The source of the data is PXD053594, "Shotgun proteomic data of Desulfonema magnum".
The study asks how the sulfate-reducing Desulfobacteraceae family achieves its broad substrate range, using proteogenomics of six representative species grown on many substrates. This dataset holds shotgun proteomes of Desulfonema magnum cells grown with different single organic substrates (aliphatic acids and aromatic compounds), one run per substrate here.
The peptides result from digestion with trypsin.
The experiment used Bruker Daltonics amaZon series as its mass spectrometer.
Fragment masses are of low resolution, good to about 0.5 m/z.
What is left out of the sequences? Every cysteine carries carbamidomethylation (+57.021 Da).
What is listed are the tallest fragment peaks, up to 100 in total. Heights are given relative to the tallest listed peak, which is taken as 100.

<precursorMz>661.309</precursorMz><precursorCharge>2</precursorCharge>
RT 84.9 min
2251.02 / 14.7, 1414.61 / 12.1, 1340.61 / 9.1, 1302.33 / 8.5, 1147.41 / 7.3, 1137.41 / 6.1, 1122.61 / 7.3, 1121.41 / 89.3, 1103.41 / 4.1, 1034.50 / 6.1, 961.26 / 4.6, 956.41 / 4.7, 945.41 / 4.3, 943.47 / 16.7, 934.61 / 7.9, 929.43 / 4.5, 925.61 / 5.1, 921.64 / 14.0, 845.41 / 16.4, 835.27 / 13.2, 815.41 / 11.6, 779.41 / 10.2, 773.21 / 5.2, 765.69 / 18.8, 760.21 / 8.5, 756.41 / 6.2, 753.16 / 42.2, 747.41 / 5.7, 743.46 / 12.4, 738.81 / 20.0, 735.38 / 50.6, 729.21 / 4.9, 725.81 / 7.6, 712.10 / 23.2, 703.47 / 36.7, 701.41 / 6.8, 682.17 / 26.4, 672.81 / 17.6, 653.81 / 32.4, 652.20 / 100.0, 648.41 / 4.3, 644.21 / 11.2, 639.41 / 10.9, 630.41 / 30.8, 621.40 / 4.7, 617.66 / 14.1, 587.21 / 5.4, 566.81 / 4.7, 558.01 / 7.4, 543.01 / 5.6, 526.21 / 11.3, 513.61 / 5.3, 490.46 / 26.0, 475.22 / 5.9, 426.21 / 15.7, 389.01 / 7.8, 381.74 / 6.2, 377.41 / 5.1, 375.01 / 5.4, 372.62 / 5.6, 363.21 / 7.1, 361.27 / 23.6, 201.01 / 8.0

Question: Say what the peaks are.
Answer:
361.27: y2
490.46: y3
648.41: y5
735.38: y6
921.64: y8
1034.50: y9
1121.41: y10
617.66: y11^2
201.01: b2
587.21: b6
961.26: b10
1147.41: b11
630.41: y5-H2O
1103.41: y10-H2O
743.46: b8-H2O
943.47: b10-H2O
652.20: precursor-H2O^2
1122.61: y10 isotope

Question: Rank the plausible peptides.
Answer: SLSLGESSAEWR
Match confidence: confident
Lower-ranked matches: none